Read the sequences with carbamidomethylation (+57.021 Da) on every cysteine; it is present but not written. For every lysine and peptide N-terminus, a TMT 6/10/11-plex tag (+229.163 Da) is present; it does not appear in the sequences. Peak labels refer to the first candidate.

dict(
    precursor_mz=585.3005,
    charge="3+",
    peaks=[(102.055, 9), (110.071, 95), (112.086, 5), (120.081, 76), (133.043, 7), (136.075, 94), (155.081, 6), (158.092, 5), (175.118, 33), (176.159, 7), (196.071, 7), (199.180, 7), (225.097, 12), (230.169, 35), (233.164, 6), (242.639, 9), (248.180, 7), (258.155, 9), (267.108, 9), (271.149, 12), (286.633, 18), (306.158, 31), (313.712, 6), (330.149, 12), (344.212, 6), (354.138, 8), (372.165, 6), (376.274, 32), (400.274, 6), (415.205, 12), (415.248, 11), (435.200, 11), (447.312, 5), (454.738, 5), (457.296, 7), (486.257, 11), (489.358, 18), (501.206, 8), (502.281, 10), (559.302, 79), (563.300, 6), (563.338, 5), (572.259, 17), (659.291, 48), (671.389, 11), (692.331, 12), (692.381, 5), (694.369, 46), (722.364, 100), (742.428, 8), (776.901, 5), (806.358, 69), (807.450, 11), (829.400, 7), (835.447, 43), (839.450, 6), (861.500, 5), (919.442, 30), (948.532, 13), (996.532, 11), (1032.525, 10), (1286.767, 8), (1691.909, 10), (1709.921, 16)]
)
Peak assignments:
- 175.12: y1
- 306.16: y2
- 435.20: y3
- 572.26: y4
- 286.63: y4++
- 659.29: y5
- 330.15: y5++
- 806.36: y6
- 919.44: y7
- 1032.53: y8
- 415.25: b2
- 502.28: b3
- 559.30: b4
- 722.36: b5
- 835.45: b6
- 948.53: b7
- 158.09: y1-NH3
- 694.37: a5
- 807.45: a6
- 225.10: int SH
- 267.11: int HE
- 354.14: int SHE
- 372.17: int FSH
- 501.21: int FSHE
- 102.06: Imm-E
- 110.07: Imm-H
- 112.09: Imm-R-NH3
- 120.08: Imm-F
- 136.08: Imm-Y
- 230.17: cleaved tag
Call: GQSGYLLFSHEMR (prob. 99%)
PTMs: only the fixed ones
Elemental formula: C75[13C]4H121N20[15N]O22S
Monoisotopic mass: 1752.8820 Da
Cleavages seen: 11 of 12
Protein: Polybromo-1 (NEMVEDRAFT_v1g127783, A7SQM8)
Residues: 1303-1315
Residues the ladder does not order: G1-Q2

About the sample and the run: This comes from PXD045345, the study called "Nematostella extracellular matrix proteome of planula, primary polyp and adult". The sample derives from Nematostella vectensis. Recorded for this sample: material: decellularized mesoglea (extracellular matrix). Protease: trypsin. Data were collected on Q Exactive.